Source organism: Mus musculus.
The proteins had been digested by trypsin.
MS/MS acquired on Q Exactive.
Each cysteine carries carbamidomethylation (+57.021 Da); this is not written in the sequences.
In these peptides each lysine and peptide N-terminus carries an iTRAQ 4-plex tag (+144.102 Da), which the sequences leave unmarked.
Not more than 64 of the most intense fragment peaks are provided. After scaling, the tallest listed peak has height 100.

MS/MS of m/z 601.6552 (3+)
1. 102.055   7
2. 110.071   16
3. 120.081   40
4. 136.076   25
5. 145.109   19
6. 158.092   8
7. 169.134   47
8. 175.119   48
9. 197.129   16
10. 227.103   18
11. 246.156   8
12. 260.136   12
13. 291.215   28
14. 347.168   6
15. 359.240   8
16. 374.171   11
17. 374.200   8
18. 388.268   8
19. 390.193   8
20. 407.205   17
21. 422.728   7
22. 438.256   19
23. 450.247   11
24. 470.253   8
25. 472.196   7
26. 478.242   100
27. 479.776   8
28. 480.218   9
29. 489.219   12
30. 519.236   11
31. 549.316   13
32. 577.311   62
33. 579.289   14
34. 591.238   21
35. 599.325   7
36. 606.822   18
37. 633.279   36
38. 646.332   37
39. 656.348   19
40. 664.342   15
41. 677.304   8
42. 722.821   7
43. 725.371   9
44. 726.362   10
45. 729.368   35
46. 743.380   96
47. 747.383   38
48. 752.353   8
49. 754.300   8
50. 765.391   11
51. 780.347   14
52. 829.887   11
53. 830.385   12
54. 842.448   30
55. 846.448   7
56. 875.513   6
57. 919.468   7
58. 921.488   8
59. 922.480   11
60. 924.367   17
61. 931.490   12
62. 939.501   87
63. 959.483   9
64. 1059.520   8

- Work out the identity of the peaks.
  110.07 = immonium H; 120.08 = immonium F; 145.11 = whole tag; 158.09 = y(1)-NH3; 169.13 = internal-VP-CO; 175.12 = y(1); 197.13 = internal-VP; 260.14 = b(1); 407.21 = b(2); 450.25 = a(3); 470.25 = y(9)++; 478.24 = b(3); 549.32 = a(4); 577.31 = b(4); 599.33 = y(5); 646.33 = b(5)-H2O; 656.35 = y(6); 664.34 = b(5); 725.37 = y(7)-H2O; 743.38 = y(7); 747.38 = b(6)-H2O; 765.39 = b(6); 842.45 = y(8); 846.45 = b(7)-H2O; 921.49 = y(9)-H2O; 922.48 = y(9)-NH3; 939.50 = y(9)

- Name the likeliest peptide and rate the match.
  DFAVSTVPVSGSSHLR - firm

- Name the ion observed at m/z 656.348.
  The annotation at m/z 656.348 is y(6), which stands for the last 6 residues (GSSHLR), charge 1+.